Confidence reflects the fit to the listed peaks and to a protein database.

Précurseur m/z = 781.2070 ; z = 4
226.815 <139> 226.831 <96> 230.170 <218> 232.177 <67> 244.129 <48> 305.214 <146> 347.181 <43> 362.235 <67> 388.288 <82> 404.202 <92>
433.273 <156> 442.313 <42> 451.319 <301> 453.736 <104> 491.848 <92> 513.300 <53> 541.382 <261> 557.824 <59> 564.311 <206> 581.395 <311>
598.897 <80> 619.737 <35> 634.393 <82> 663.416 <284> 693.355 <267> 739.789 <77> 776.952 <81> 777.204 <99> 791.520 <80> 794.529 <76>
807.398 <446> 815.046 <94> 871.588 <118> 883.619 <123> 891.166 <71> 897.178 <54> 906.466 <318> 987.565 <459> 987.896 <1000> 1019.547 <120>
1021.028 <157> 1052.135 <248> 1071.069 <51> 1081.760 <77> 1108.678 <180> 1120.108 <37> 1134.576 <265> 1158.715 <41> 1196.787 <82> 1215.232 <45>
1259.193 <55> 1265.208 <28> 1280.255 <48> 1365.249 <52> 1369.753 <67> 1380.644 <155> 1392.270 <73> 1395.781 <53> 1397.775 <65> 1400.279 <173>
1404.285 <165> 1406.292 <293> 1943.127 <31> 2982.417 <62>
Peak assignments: 305.21 (whole tag), 362.24 (b1), 433.27 (b2), 442.31 (y2^2+), 451.32 (y1), 491.85 (y3^2+), 541.38 (y4^2+), 564.31 (b3), 581.40 (y7^3+), 598.90 (y5^2+), 619.74 (y8^3+), 663.42 (y9^3+), 693.36 (b4), 776.95 (prec-NH3^4+), 777.20 (prec-NH3^4+ isotope), 807.40 (b5), 815.05 (y6^2+), 871.59 (y7^2+), 883.62 (y2), 891.17 (b16^3+), 897.18 (y15^3+), 906.47 (b6), 1019.55 (b7), 1021.03 (b13^2+), 1052.14 (y10^2+), 1081.76 (y4), 1108.68 (y11^2+), 1120.11 (b15^2+), 1134.58 (b8), 1196.79 (y5), 1215.23 (y13^2+), 1380.64 (b10)
Proposed peptides: {"[+304.2071]-GAMENVIDMDLK[+304.2071]DVVK[+304.2071]K[+304.2071]": 0.99}
Mods: a TMTpro tag on the N-terminus, a TMTpro tag on K12, a TMTpro tag on K16 and a TMTpro tag on K17
Elemental formula: C113[13C]28H241N25[15N]8O39S2
Theoretical neutral mass: 3120.8033 Da
Precursor mass error: -1.4 ppm
Share of listed intensity explained: 55%
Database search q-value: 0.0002
Source protein: Tail-specific protease (prc, Q6MP94)
Residues: 281-297
Precursor neutral mass: 3120.799 Da
Stretches of unproven order: none

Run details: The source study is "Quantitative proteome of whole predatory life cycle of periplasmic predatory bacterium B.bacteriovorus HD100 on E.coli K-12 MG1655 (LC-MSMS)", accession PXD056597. The sample was taken from Bdellovibrio bacteriovorus HD100. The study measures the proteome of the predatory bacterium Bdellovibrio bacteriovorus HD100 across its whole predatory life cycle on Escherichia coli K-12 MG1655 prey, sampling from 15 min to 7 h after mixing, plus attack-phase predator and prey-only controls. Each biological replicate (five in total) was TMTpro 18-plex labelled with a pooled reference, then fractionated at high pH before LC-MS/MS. Sample details: strain: HD100 and K-12 MG1655; material: cell pellet; genotype: wild type; medium: Ca/HEPES buffer. Digestion of the proteins employed trypsin. The measurements were made on Orbitrap Fusion Lumos.